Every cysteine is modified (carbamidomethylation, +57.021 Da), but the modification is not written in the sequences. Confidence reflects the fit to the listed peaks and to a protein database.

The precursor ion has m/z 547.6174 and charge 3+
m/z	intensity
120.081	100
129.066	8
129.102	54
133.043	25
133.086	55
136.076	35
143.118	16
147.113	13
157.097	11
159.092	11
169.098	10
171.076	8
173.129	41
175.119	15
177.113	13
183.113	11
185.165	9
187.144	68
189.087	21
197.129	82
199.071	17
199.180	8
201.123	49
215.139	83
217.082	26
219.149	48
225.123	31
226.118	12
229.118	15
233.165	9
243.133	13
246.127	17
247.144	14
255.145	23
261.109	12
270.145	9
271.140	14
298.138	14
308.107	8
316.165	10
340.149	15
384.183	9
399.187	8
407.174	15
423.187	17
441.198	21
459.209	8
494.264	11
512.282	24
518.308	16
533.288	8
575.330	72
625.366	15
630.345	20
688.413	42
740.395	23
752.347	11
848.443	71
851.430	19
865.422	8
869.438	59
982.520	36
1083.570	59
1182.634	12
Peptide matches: {"ELDTVTLEDIKEHV": "firm"}
Modifications: none; Molecular formula: C71H117N17O27; Calculated monoisotopic mass: 1639.8305 Da; Precursor error: -0.1 ppm; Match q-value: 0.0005; Measured neutral mass: 1639.830 Da; Stretches of unproven order: E1-L2, D3-T4, H13-V14
Peak annotations: a2 at 215.139, b2-H2O at 225.123, b2 at 243.133, y2 at 255.145, b3-H2O at 340.149, y3 at 384.183, b4-H2O at 441.198, b4 at 459.209, y4 at 512.282, y9-H2O²⁺ at 533.288, y5 at 625.366, y6 at 740.395, y7-H2O at 851.430, y7 at 869.438, y8 at 982.520, y9 at 1083.570, y10 at 1182.634

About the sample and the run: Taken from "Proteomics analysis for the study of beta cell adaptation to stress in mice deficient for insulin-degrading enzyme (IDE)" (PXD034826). The origin of the sample is Mus musculus. Recorded for this sample: strain: NOD; material: pancreatic islets. Protein digestion was performed with trypsin. Analysis was carried out on timsTOF. Charge deconvolution was applied to those fragments whose charge was readable.